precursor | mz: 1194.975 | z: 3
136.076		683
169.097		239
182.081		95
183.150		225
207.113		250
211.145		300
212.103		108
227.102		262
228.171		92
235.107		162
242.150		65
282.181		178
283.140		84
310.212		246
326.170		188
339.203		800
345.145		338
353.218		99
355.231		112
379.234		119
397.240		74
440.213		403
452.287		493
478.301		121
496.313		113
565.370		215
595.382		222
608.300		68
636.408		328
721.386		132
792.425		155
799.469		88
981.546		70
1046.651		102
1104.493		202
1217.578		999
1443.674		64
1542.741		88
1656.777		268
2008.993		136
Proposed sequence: GLDDADDRFVLPEVNPALAPLVSVVPLQLIAYY
Match confidence: high
Elemental formula: C167H260N38O49
Matched intensity: 71%
Backbone bonds with an ion: 8 of 32
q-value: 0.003
Protein match: Glutamine--fructose-6-phosphate aminotransferase [isomerizing] (glmS, P0CI73)
Location: 546-578
Order not fixed by the main ion series: G1-V10, P12-E13, P16-A19, P20-A31
Fragment matches: [(136.076, "imm Y"), (182.081, "y1"), (282.181, "int PAL"), (283.140, "int NPA"), (310.212, "int VLP"), (326.170, "int PEV"), (339.203, "int PLQ"), (345.145, "y2"), (353.218, "int PALA"), (355.231, "int LQL"), (440.213, "int PEVN"), (452.287, "int PLQL"), (496.313, "int PLVSV"), (565.370, "int PLQLI"), (595.382, "int PLVSVV"), (608.300, "int PEVNPA"), (636.408, "int PLQLIA"), (1104.493, "b10"), (1217.578, "b11"), (1443.674, "b13"), (1542.741, "b14"), (1656.777, "b15"), (2008.993, "b19")]

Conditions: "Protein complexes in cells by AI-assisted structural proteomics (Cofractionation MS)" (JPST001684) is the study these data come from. Organism(s): Bacillus subtilis subsp. subtilis str. 168. Recorded for this sample: strain: 168. The enzyme used for digestion was trypsin. The spectra were recorded on Q Exactive.